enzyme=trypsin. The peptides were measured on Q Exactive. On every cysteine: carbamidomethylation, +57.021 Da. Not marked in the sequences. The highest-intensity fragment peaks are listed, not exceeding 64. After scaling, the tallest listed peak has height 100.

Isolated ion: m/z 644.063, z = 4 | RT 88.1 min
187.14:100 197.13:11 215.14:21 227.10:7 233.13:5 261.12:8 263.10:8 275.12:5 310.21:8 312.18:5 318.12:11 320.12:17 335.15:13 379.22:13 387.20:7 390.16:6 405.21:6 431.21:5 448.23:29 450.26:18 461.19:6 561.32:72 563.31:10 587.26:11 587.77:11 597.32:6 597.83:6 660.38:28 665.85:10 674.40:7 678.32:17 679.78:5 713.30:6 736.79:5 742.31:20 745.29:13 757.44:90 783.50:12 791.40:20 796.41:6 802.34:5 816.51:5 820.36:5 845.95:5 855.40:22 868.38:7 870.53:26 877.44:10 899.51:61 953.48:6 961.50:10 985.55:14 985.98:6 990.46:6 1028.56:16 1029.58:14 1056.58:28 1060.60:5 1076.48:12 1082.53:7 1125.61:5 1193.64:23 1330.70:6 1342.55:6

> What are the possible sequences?
1. TIMGSNSEYIM(+15.99)HHADIPVIICR	95%

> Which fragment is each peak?
335.15 [y2], 448.23 [y3], 561.32 [y4], 660.38 [y5], 757.44 [y6], 379.22 [y6++], 985.55 [y8], 1056.58 [y9], 1193.64 [y10], 597.32 [y10++], 1330.70 [y11], 665.85 [y11++], 215.14 [b2], 318.12 [y2-NH3], 431.21 [y3-NH3], 197.13 [b2-H2O], 802.34 [b8-H2O], 187.14 [a2], 275.12 [int HH], 310.21 [int IPV], 461.19 [int HHAD], 597.83 [y10++ M+1]

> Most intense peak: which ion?
The identity of the m/z 187.14 peak is a2: the first 2 residues (TI), charge 1+, minus CO.